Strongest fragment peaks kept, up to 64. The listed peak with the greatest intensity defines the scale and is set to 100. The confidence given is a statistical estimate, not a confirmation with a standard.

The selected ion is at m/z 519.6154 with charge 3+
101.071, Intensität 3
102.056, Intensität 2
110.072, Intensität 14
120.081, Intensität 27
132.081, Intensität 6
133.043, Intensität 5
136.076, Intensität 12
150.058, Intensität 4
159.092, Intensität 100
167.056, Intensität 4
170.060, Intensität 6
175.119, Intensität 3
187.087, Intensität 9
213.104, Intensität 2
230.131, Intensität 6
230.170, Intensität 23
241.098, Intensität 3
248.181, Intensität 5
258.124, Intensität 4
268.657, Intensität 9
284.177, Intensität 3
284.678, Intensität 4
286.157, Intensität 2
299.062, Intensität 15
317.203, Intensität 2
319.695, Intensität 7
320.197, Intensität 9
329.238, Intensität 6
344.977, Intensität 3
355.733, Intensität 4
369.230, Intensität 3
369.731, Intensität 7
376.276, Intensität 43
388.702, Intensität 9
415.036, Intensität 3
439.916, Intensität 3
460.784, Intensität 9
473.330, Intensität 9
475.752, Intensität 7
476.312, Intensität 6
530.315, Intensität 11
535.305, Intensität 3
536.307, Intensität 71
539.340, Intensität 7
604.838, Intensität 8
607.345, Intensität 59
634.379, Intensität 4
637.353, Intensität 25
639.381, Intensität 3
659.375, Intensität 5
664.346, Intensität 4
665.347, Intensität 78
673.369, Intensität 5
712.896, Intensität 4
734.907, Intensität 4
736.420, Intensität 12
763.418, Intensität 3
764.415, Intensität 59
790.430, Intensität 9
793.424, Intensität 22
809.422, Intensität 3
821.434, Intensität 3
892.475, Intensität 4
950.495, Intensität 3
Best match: [TMT6plex]-SSGGFVWAC[Carbamidomethyl]K[TMT6plex] 99%
PTMs: a TMT 6/10/11-plex tag on the N-terminus, carbamidomethylation on C9 and a TMT 6/10/11-plex tag on K10 | Molecular formula: C65[13C]8H111N15[15N]2O18S | Calculated monoisotopic mass: 1555.8223 Da | Explained intensity: 69% | Precursor neutral mass: 1555.824 Da | Order not shown by the fragments: S2-F5
Peaks accounted for: F immonium = 120.081, C(cam) immonium = 133.043, W immonium = 159.092, WA-CO internal = 230.131, tag ion = 230.170, WA internal = 258.124, y(2)^2 = 268.657, VW internal = 286.157, b(1) = 317.203, y(1) = 376.276, y(4)-NH3^2 = 388.702, y(2) = 536.307, y(3) = 607.345, a(5) = 637.353, b(5) = 665.347, a(6) = 736.420, b(6) = 764.415, y(4) = 793.424, b(7) = 950.495

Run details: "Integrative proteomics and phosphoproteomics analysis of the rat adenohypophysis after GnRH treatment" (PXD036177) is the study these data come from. Sample: Rattus norvegicus. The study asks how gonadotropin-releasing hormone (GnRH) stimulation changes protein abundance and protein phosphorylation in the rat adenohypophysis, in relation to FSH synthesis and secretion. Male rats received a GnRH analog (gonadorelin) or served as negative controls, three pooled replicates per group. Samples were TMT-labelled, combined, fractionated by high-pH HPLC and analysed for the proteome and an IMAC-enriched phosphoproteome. The sample: material: adenohypophysis; multiplexed conditions: negative control and GnRH (gonadorelin) treated. Digestion: trypsin. The measurements used Q Exactive HF as the mass spectrometer and HCD for fragmentation.